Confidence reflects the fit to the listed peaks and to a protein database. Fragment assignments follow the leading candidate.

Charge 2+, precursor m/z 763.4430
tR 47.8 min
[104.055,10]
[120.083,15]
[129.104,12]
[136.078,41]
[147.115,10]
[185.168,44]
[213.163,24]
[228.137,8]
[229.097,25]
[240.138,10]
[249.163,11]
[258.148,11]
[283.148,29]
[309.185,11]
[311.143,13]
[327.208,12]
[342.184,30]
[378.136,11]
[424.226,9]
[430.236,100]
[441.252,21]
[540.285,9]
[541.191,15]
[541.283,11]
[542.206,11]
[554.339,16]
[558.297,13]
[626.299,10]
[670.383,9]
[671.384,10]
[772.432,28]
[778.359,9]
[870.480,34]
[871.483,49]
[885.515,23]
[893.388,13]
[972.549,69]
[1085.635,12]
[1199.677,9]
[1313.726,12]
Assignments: y_1 147.115 | y_4 430.236 | y_5 558.297 | y_6 671.384 | y_7 772.432 | y_8 885.515 | y_9 972.549 | y_10 1085.635 | y_11 1199.677 | y_12 1313.726 | b_2 213.163 | b_3 327.208 | b_4 441.252 | b_5 554.339 | y_1-H2O 129.104 | y_2-H2O 258.148 | y_5-H2O 540.285 | b_4-NH3 424.226 | a_2 185.168 | int. IN 228.137 | int. NN 229.097 | int. INN 342.184
Top candidate: VINNLSLTIQPGEK
Confidence: 99%
Modified residues: none
Precursor mass error: +13.3 ppm
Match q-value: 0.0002

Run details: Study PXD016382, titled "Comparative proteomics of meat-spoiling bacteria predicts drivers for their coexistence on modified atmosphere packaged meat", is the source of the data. Sample conditions: material: bacterial cells; medium: meat simulation medium; time: exponential growth phase. Protease for the digest: trypsin. Instrument used: Q Exactive HF-X. Fragmentation used: HCD.